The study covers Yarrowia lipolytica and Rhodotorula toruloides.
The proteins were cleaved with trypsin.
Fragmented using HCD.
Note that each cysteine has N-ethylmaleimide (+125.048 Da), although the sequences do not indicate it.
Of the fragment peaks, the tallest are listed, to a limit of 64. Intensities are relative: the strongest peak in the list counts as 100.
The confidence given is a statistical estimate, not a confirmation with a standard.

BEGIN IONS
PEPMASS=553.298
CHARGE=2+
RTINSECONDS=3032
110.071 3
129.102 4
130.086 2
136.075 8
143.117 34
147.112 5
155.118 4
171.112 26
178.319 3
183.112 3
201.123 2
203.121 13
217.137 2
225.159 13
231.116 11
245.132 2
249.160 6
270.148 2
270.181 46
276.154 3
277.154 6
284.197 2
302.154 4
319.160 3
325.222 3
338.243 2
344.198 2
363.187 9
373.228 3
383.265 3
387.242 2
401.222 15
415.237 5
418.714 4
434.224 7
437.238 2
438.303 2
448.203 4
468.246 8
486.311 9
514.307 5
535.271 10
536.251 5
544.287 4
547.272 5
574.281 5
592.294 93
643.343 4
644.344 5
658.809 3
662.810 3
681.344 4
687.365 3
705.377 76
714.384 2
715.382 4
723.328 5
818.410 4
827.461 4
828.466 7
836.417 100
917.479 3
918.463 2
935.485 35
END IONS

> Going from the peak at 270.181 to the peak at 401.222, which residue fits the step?
The gap is 131.041, which matches methionine (M), residue mass 131.040.

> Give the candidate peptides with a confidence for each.
GLVMLGTASEK [almost certain]

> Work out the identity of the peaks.
147.11 -> y1; 276.15 -> y2; 363.19 -> y3; 434.22 -> y4; 535.27 -> y5; 592.29 -> y6; 705.38 -> y7; 836.42 -> y8; 418.71 -> y8(2+); 935.49 -> y9; 468.25 -> y9(2+); 171.11 -> b2; 270.18 -> b3; 401.22 -> b4; 514.31 -> b5; 129.10 -> y1-H2O; 130.09 -> y1-NH3; 574.28 -> y6-H2O; 687.37 -> y7-H2O; 818.41 -> y8-H2O; 917.48 -> y9-H2O; 918.46 -> y9-NH3; 143.12 -> a2; 373.23 -> a4; 486.31 -> a5; 203.12 -> internal VM-CO; 217.14 -> internal ML-CO; 231.12 -> internal VM; 245.13 -> internal ML; 302.15 -> internal MLG; 344.20 -> internal LVM

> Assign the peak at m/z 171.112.
The peak at m/z 171.112 is b2: the first 2 residues (GL), charge 1+.

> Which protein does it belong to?
26S proteasome regulatory subunit RPN2 (FGENESH: predicted gene_3.233, A0A0K3CFE6, Rhodotorula toruloides), residues 523 to 533; the same sequence is also encoded elsewhere (other genes: 2).